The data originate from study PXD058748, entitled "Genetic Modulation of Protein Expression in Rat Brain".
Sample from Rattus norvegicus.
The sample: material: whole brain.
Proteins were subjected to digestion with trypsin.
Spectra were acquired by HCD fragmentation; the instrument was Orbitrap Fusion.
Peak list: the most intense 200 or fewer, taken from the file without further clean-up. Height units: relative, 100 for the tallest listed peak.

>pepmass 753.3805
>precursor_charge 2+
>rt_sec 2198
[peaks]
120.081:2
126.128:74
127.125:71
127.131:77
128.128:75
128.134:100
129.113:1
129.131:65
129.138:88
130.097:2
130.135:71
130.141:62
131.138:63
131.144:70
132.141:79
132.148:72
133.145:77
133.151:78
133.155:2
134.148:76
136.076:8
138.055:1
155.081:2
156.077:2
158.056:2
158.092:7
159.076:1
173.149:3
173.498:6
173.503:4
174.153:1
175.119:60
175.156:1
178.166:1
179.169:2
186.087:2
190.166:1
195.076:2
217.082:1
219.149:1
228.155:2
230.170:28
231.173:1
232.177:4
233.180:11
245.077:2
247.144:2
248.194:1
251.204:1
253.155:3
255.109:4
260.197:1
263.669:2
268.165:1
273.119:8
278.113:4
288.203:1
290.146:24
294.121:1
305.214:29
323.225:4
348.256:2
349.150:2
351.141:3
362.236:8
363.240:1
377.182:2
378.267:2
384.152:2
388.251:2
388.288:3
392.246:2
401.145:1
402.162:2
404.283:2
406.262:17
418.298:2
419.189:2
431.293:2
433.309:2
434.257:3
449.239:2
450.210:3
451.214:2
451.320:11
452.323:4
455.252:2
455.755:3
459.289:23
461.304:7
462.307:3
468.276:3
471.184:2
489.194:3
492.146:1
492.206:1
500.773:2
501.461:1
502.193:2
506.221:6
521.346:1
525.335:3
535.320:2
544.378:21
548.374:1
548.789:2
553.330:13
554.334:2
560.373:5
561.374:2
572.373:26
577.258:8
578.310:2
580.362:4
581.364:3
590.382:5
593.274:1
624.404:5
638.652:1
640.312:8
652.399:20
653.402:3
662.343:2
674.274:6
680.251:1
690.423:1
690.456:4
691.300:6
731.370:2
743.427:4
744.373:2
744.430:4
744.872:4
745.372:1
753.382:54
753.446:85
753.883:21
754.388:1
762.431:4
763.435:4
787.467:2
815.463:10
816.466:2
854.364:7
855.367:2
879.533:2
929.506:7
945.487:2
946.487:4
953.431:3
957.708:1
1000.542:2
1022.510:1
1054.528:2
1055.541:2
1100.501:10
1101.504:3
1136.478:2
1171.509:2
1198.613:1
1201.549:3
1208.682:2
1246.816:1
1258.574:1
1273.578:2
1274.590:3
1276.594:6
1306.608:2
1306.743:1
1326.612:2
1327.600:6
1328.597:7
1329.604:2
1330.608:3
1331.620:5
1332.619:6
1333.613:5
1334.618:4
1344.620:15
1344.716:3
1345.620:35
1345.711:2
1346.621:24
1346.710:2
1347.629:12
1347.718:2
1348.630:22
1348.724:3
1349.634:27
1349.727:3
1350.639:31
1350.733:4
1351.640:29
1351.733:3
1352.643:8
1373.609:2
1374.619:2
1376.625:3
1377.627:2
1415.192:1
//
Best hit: [TMTpro]-TFVYNASEDR - 99%
Elemental formula: C60[13C]7H101N15[15N]2O22
Calculated monoisotopic mass: 1504.7483 Da
Error: -1.2 ppm
Cleavages seen: 9 of 9
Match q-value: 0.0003
Source protein: Deubiquitinating protein VCPIP1 (Vcpip1, Q8CF97)
Protein's organism: Rattus norvegicus
Measured neutral mass: 1504.746 Da
Order not shown by the fragments: none
Annotation: imm. F = 120.081; tag reporter = 126.128; tag reporter = 127.125; tag reporter = 127.131; tag reporter = 128.128; tag reporter = 128.134; imm. R = 129.113; tag reporter = 129.131; tag reporter = 129.138; tag reporter = 130.135; tag reporter = 130.141; tag reporter = 131.138; tag reporter = 131.144; tag reporter = 132.141; tag reporter = 132.148; tag reporter = 133.145; tag reporter = 133.151; tag reporter = 133.155; tag reporter = 134.148; imm. Y = 136.076; y1-NH3 = 158.092; y1 = 175.119; y2-NH3 = 273.119; y2 = 290.146; intact tag = 305.214; internal YNA = 349.150; internal VYN = 377.182; a1 = 378.267; y3-NH3 = 402.162; b1 = 406.262; y3 = 419.189; y4-NH3 = 489.194; y4 = 506.221; a2 = 525.335; b2-H2O = 535.320; b2 = 553.330; b2 13C = 554.334; y5 = 577.258; a3 = 624.404; b3 = 652.399; b3 13C = 653.402; y6-NH3 = 674.274; y6 = 691.300; precursor-H2O 2+ = 744.373; precursor-NH3 2+ = 744.872; precursor-NH3 2+ 13C = 745.372; precursor 2+ = 753.382; precursor 2+ 13C = 753.883; precursor 2+ 13C2 = 754.388; a4 = 787.467; b4 = 815.463; b4 13C = 816.466; y7 = 854.364; y7 13C = 855.367; b5 = 929.506; y8 = 953.431; b6 = 1000.542; y9 = 1100.501; y9 13C = 1101.504; b8-H2O = 1198.613